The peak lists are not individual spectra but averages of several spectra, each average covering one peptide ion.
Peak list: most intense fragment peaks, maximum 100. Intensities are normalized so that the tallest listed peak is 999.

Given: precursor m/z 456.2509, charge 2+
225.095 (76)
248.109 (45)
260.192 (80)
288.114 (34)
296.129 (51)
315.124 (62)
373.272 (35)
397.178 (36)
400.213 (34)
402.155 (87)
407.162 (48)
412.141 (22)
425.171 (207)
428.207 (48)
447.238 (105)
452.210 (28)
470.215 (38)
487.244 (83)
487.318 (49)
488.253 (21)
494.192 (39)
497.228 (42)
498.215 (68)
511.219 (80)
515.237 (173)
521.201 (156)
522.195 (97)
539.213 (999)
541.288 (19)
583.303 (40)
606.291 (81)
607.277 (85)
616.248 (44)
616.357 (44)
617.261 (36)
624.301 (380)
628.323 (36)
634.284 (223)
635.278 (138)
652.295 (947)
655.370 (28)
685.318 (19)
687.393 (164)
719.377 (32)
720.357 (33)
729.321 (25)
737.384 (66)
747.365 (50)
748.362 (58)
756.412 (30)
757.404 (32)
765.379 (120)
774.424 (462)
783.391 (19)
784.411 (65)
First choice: HSAENLIK
Reliability: high
Matched intensity: 80%
Residues the ladder does not order: none
Marked peaks: b2 225.095 | y2 260.192 | int. SAE 288.114 | b3 296.129 | int. AEN 315.124 | y3 373.272 | a4 397.178 | int. SAEN 402.155 | b4-H2O 407.162 | b4 425.171 | int. AENL 428.207 | prec-H2O^2 447.238 | y4 487.318 | a5 511.219 | b5-H2O 521.201 | b5-H2O iso1 522.195 | b5 539.213 | y5 616.357 | a6 624.301 | b6-H2O 634.284 | b6-H2O iso1 635.278 | b6 652.295 | y6 687.393 | a7 737.384 | b7-H2O 747.365 | y7-H2O 756.412 | y7-NH3 757.404 | b7 765.379 | y7 774.424

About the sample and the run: Origin (species): Zea mays. Fragmentation by CID.